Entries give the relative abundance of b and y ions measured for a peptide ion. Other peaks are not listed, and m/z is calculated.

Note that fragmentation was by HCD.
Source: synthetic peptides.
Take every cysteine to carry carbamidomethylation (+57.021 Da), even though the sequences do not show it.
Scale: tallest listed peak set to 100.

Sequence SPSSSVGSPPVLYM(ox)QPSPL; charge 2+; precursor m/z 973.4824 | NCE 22
185.09(1) "b2";
229.15(69) "y2";
272.12(1) "b3";
316.19(1) "y3";
413.24(52) "y4";
446.19(4) "b5";
541.30(12) "y5";
545.26(10) "b6";
602.28(6) "b7";
688.33(17) "y6";
689.31(63) "b8";
786.36(4) "b9";
851.40(24) "y7";
964.48(60) "y8";
982.48(36) "b11";
1095.57(23) "b12";
1160.60(6) "y10";
1257.65(100) "y11";
1258.63(48) "b13";
1344.69(6) "y12";
1401.71(17) "y13";
1405.67(8) "b14";
1533.73(33) "b15";
1717.81(15) "b17"

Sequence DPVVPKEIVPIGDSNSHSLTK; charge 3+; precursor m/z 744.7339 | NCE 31
147.11(8) "y1";
213.09(17) "b2";
248.16(9) "y2";
312.16(85) "b3";
336.69(1) "y6++";
361.24(4) "y3";
393.71(1) "y7++";
411.22(36) "b4";
437.22(8) "y8++";
439.75(6) "b8++";
448.28(8) "y4";
489.29(5) "b9++";
494.74(3) "y9++";
508.28(2) "b5";
523.25(14) "y10++";
537.81(11) "b10++";
579.79(6) "y11++";
585.34(8) "y5";
594.36(1) "b11++";
628.32(100) "y12++";
672.37(7) "y6";
677.85(7) "y13++";
765.41(11) "b7";
786.41(9) "y7";
798.92(2) "y15++";
862.96(4) "y16++";
873.44(17) "y8";
878.50(28) "b8";
911.49(49) "y17++";
936.48(1) "b18++";
961.02(10) "y18++";
977.57(39) "b9";
988.47(14) "y9";
993.02(2) "b19++";
1010.56(3) "y19++";
1045.49(73) "y10";
1158.57(15) "y11";
1187.70(1) "b11";
1255.63(71) "y12";
1354.70(5) "y13";
1467.78(2) "y14";
1596.82(1) "y15"

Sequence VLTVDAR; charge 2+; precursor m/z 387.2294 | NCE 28
175.12(3) "y1";
213.16(19) "b2";
230.63(1) "y4++";
246.16(40) "y2";
281.15(1) "y5++";
314.21(2) "b3";
337.70(1) "y6++";
361.18(10) "y3";
460.25(11) "y4";
561.30(100) "y5";
674.38(18) "y6"

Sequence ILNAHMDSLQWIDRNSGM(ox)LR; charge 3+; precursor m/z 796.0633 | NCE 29
175.12(2) "y1";
227.18(3) "b2";
341.22(3) "b3";
412.26(2) "b4";
425.22(2) "y7++";
549.31(2) "b5";
680.35(2) "b6";
769.38(2) "b13++";
795.38(1) "b7";
796.40(100) "y13++";
853.92(4) "y14++";
904.45(2) "b15++";
919.44(8) "y15++";
976.48(2) "b17++";
987.97(9) "y16++";
995.50(1) "b9";
1023.49(4) "y17++";
1080.51(6) "y18++";
1137.05(1) "y19++"

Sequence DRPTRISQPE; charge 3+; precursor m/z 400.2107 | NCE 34
148.06(9) "y1";
245.11(41) "y2";
272.14(8) "b2";
313.67(12) "b5++";
370.21(5) "b6++";
413.73(71) "b7++";
477.76(100) "b8++";
826.45(1) "b7"

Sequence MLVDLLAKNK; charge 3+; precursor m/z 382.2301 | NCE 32
147.11(17) "y1";
230.65(2) "y4++";
245.13(28) "b2";
261.16(75) "y2";
287.19(7) "y5++";
343.73(15) "y6++";
344.20(2) "b3";
389.25(44) "y3";
401.25(14) "y7++";
450.78(15) "y8++";
459.23(9) "b4";
460.29(100) "y4";
507.32(3) "y9++";
572.31(1) "b5";
573.37(64) "y5";
686.46(34) "y6";
801.48(70) "y7";
900.55(7) "y8"

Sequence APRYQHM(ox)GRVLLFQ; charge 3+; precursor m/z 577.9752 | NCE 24
147.08(53) "y1";
294.14(31) "y2";
308.66(1) "b5++";
377.19(8) "b6++";
407.23(2) "y3";
450.71(8) "b7++";
490.27(1) "y8++";
558.80(2) "y9++";
606.81(2) "b10++";
616.32(3) "b5";
663.35(15) "b11++";
719.89(81) "b12++";
753.38(1) "b6";
793.42(100) "b13++";
830.94(1) "y13++";
832.50(4) "y7";
979.54(3) "y8"

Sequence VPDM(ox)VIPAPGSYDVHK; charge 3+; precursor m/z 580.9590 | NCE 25
147.11(2) "y1";
284.17(3) "y2";
374.68(1) "y6++";
383.24(2) "y3";
451.72(100) "y8++";
459.19(4) "b4";
487.24(1) "y9++";
498.27(1) "y4";
535.77(6) "y10++";
558.26(8) "b5";
592.31(1) "y11++";
661.33(4) "y5";
671.34(38) "b6";
748.36(5) "y6";
805.38(19) "y7";
839.43(40) "b8";
902.44(36) "y8";
973.47(3) "y9";
993.51(1) "b10";
1070.53(7) "y10"